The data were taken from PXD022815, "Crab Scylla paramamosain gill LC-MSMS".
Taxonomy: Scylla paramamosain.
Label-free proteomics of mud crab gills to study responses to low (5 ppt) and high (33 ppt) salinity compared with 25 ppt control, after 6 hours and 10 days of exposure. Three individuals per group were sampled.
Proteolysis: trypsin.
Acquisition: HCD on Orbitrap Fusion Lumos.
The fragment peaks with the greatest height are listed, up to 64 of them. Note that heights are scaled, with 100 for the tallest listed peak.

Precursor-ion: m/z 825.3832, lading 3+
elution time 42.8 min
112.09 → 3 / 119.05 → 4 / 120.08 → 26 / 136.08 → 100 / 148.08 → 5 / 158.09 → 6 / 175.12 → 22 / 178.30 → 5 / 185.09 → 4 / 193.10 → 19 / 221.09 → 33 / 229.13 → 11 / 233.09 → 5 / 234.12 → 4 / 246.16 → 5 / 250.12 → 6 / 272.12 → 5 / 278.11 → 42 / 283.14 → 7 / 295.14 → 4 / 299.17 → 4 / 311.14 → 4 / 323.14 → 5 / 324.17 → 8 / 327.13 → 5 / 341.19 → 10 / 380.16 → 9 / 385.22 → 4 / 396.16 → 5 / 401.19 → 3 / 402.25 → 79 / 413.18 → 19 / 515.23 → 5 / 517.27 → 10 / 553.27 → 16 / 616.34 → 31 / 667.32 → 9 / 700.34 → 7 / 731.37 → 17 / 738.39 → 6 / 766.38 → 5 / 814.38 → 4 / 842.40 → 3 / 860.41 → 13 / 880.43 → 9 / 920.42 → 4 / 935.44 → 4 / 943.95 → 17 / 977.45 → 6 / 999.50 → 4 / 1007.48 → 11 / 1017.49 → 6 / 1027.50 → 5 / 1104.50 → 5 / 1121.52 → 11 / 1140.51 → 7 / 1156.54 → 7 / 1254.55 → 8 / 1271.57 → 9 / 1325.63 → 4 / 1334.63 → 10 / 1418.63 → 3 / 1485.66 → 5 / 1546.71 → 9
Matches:
1) YGGYFPSRPDNVNFEDVDGVAR, high, 99%
Theoretical neutral mass: 2473.1299 Da
Error: -0.8 ppm
Matched intensity: 78%
Bonds covered: 16 of 21
Order taken from the database: Y1-G2, P6-R8, P9-D10, G19-V20
Assignments:
mz,ion
136.08,immonium Y
402.25,y4
278.11,b3
221.09,b2
616.34,y6
120.08,immonium F
175.12,y1
193.10,a2
731.37,y7
943.95,y17²⁺
553.27,internal-PSRPD
860.41,y8
1121.52,y10
1007.48,y9
229.13,y2-NH3
1334.63,y12
341.19,internal-PSR
517.27,y5
1546.71,y14
667.32,internal-PSRPDN
1254.55,b11
1140.51,b10
283.14,internal-YF-CO
1017.49,y18²⁺
158.09,y1-NH3
250.12,a3
327.13,internal-PDN
272.12,internal-VDG
1104.50,y10-NH3
246.16,y2
935.44,y17-NH3²⁺
185.09,internal-PS
385.22,y4-NH3
311.14,internal-YF
112.09,immonium R-NH3
842.40,y8-H2O